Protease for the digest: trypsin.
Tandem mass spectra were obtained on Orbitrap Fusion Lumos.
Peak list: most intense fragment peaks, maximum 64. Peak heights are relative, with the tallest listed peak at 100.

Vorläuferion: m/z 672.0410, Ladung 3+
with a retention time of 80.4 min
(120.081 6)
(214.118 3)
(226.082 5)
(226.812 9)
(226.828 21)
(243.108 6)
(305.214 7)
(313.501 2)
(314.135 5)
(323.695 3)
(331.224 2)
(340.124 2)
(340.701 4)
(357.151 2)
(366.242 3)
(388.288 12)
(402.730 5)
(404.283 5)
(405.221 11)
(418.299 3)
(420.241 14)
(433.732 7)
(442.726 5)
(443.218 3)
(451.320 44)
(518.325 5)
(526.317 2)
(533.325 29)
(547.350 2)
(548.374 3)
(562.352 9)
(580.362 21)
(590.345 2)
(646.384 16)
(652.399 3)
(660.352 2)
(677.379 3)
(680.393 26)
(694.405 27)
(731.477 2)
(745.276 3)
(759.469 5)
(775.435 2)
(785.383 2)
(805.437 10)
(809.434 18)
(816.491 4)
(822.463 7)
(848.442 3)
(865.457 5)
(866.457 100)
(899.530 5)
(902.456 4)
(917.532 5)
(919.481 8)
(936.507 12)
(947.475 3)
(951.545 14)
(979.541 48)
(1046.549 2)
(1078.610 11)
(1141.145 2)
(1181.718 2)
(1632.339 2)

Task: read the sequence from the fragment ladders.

For the precursor at m/z 672.0410 in charge state 3+, the neutral mass is 2013.101 Da.

From the C-terminus, the y series, with water plus one proton (19.018) as its origin:
y1 451.320: +432.302 = K(+304.21)
y2 580.362: +129.042 = E
y3 694.405: +114.043 = N
y4 822.463: +128.058 = Q
y5 936.507: +114.044 = N
Remainder from the last y ion to MH+: 1077.60 = an unread stretch

In the b series, reading runs from the N-terminus and begins at a proton (1.007):
b1 420.241: +419.234 = D with the terminal +304.21
b2 533.325: +113.084 = L/I
b3 680.393: +147.068 = F
b4 809.434: +129.041 = E
b5 866.457: +57.023 = G
b6 979.541: +113.084 = L/I
b7 1078.610: +99.069 = V

The matched peptide is [TMTpro]-DLFEGLVNQNEK[TMTpro], calculated mass 2013.103 Da. These steps cannot tell L from I.

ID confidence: 99%
Peak assignments: b5 866.457, b6 979.541, y1 451.320, b2 533.325, y3 694.405, b3 680.393, y2 580.362, b4 809.434, a6 951.545, b1 420.241, y5 936.507, b7 1078.610, y4-NH3 805.437, y2-H2O 562.352, y5-NH3 919.481, whole tag 305.214, y4 822.463, int. NQ 243.108, F immonium 120.081, y4-H2O²⁺ 402.730, a3 652.399, int. VN 214.118, b5-H2O 848.442, y3-NH3 677.379, int. NQN 357.151